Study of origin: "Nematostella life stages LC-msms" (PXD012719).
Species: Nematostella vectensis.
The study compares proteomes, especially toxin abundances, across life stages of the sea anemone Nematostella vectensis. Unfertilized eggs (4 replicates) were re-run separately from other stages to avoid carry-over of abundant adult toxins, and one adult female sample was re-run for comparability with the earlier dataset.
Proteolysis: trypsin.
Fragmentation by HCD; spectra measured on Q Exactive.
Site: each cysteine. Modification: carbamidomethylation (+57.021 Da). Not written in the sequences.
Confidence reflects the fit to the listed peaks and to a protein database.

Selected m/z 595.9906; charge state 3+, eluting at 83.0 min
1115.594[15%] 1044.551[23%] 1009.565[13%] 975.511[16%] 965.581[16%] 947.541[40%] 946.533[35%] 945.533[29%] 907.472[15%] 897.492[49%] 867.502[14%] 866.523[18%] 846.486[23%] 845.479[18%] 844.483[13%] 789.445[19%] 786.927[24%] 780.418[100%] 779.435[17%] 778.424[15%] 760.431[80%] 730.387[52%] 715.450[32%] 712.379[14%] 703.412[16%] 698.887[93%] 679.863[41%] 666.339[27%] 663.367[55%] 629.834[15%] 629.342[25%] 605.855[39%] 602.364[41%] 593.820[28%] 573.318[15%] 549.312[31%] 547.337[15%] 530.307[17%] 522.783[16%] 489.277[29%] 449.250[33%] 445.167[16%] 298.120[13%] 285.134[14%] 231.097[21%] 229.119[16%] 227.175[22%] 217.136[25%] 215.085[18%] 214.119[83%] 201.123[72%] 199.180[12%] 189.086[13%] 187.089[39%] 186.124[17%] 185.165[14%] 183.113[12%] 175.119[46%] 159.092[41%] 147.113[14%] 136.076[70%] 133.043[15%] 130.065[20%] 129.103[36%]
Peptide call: GGVLTTAAAFHGTSLINR (very strong, 99%)
Mods: none; Monoisotopic mass: 1784.9533 Da; Mass error: -1.9 ppm; Bond coverage: 12 of 17; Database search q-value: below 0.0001; Source protein: Saccharopine dehydrogenase NADP binding domain-containing protein (NEMVEDRAFT_v1g179729, A7RMC7)
Peak annotations:
175.119  y1
602.364  y5
703.412  y6
760.431  y7
897.492  y8
449.250  y8(2+)
1044.551  y9
522.783  y9(2+)
1115.594  y10
593.820  y11(2+)
629.342  y12(2+)
679.863  y13(2+)
730.387  y14(2+)
786.927  y15(2+)
214.119  b3
186.124  a3